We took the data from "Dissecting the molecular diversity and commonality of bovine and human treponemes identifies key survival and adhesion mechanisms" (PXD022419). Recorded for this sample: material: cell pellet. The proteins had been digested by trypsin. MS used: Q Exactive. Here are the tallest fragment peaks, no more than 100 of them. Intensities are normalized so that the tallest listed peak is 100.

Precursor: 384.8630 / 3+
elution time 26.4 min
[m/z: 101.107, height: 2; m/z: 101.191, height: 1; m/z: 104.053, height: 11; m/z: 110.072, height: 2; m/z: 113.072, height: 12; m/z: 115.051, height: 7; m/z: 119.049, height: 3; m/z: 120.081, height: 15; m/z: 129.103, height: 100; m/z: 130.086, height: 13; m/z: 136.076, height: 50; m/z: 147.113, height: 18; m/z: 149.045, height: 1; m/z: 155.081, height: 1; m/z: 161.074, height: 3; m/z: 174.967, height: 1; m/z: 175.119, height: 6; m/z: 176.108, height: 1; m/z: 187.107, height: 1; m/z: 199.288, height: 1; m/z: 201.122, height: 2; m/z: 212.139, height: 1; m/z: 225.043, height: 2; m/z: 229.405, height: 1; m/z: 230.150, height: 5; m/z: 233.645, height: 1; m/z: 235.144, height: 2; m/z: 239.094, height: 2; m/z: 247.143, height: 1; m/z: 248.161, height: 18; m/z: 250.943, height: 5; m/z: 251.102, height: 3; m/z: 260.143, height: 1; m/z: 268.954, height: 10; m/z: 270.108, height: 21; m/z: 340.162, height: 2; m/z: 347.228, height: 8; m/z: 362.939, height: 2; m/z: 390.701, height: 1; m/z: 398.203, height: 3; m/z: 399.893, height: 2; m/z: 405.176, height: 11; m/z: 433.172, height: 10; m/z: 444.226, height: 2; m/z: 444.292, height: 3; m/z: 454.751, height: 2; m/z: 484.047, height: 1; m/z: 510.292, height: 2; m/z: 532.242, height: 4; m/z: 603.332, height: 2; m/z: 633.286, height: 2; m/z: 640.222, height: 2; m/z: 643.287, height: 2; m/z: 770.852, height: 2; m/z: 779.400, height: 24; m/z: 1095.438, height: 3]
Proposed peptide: GGMKPGDYVTK [secure]
Chemical formula: C50H81N13O16S; Precursor mass error: +2.3 ppm; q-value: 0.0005; Protein match: Do family serine endopeptidase (FUT82_02860, A0A0B7GXS8); Position in protein: 342-352; Order not shown by the fragments: M3-K4, P5-D7
Annotation:
m/z 101.107: Imm-K
m/z 104.053: Imm-M
m/z 115.051: b2
m/z 129.103: y1-H2O
m/z 130.086: y1-NH3
m/z 136.076: Imm-Y
m/z 147.113: y1
m/z 230.150: y2-H2O
m/z 248.161: y2
m/z 270.108: int(PGD)
m/z 347.228: y3
m/z 398.203: int(KPGD)
m/z 433.172: int(PGDY)
m/z 510.292: y4
m/z 532.242: int(PGDYV)
m/z 633.286: int(PGDYVT)
m/z 643.287: b7
m/z 779.400: y7